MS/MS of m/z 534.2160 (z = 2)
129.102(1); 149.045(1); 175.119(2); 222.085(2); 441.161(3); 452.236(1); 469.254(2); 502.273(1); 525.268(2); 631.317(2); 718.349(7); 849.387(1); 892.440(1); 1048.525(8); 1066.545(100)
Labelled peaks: 175.119 is y1 +R, 502.273 is y4 +QQA, 631.317 is y5 +E, 718.349 is y6 +S, 849.387 is y7 +M
Rank 1: DCMSEQQAR - 0.90
PTMs: none
Mass error: +0.3 ppm
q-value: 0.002
Precursor neutral mass: 1066.417 Da
Order taken from the database: D1-C2, Q6-A8

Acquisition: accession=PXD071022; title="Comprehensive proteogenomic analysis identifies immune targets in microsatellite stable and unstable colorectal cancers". The sample was sourced from Homo sapiens. The sample: material: primary tumor tissue (colon); clinical group: colorectal adenocarcinoma; extract: HLA class I peptides (W6/32 immunoprecipitation). Protease digestion: not performed. Which instrument? Orbitrap Ascend.